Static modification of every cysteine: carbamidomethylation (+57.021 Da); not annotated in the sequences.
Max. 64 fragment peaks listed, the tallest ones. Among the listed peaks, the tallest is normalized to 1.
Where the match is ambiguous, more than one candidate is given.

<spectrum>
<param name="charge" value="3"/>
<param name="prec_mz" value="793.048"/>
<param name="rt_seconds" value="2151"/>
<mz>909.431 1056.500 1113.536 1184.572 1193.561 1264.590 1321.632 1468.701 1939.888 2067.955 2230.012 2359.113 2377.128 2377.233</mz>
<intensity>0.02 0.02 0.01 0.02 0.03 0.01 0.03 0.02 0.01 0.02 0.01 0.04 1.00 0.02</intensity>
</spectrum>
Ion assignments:
m/z 909.431: y(8)+
m/z 1056.500: y(9)+ +F
m/z 1193.561: y(10)+ +H
m/z 1264.590: y(11)+ +A
m/z 1113.536: b(9)+
m/z 1184.572: b(10)+ +A
m/z 1321.632: b(11)+ +H
m/z 1468.701: b(12)+ +F
m/z 1939.888: b(17)+
m/z 2067.955: b(18)+ +Q
m/z 2377.128: parent+
Candidates, best first:
* EVWDRNEAIAHFDGIGEQYK (90%)
Modified residues: none | Chemical formula: C106H153N29O34 | Theoretical neutral mass: 2376.1135 Da | Intensity explained: 94% | Bonds covered: 6 of 19 | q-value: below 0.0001 | Protein's organism: Caulobacter vibrioides | Precursor neutral mass: 2376.122 Da

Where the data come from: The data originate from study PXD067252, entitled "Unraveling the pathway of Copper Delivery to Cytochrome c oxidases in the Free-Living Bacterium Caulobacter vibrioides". Taxon: Caulobacter vibrioides NA1000. Digestion protease: trypsin. Measured on timsTOF Pro.